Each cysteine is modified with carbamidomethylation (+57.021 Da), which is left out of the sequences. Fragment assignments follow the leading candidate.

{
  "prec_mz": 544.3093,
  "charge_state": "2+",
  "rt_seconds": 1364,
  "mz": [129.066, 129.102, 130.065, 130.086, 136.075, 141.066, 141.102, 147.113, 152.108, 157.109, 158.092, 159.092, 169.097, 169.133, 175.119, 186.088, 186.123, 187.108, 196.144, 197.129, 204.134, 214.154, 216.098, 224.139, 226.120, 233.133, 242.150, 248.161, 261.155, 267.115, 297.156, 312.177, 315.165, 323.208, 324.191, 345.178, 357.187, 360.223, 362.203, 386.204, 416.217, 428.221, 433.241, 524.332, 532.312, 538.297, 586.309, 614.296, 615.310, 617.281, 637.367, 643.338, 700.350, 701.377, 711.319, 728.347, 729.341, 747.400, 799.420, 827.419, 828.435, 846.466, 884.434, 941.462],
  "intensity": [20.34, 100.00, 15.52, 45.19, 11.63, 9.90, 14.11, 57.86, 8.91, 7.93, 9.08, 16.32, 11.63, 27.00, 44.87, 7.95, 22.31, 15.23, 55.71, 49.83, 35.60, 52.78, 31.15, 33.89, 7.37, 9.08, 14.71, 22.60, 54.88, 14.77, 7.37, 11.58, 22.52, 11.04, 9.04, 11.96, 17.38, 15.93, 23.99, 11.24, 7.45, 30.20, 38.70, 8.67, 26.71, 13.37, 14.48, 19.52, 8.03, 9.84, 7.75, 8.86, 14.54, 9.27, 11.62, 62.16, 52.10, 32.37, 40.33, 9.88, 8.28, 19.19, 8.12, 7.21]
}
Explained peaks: y1 +K at 147.113, y2 +T at 248.161, y3 +N at 362.203, y4 +A at 433.241, y5 +V at 532.312, y7 +SQ at 747.400, y8 +V at 846.466, b2 +QL at 242.150, y1-H2O at 129.102, y1-NH3 at 130.086, y3-NH3 at 345.178, y4-NH3 at 416.217, y6-NH3 at 643.338, b2-H2O at 224.139, b3-H2O at 323.208, b3-NH3 at 324.191, b5-H2O at 538.297, b6-H2O at 637.367, a2 at 214.154, int. VSQ-H2O at 297.156, int. VSQ at 315.165, int. SQVA at 386.204
ID: QLVSQVANTK, 99%
Elemental formula: C46H82N14O16
Error: +0.7 ppm
Source protein: NADH-quinone oxidoreductase chain L (nuoL, B4EZ49)
Measured neutral mass: 1086.604 Da
Stretches of unproven order: Q1-L2, S4-Q5
Another precursor seems to contribute: RAEAWNVGGK [z=2] - y2 at 204.134, y3 at 261.155, b3 at 357.187, y4 at 360.223, b6 at 728.347, b7 at 827.419, b8 at 884.434, b9 at 941.462

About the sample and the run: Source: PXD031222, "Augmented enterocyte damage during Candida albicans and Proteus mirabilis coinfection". Organisms in this study: Candida albicans and Proteus mirabilis HI4320. The enzyme used for digestion was trypsin. Spectra were acquired on Q Exactive HF.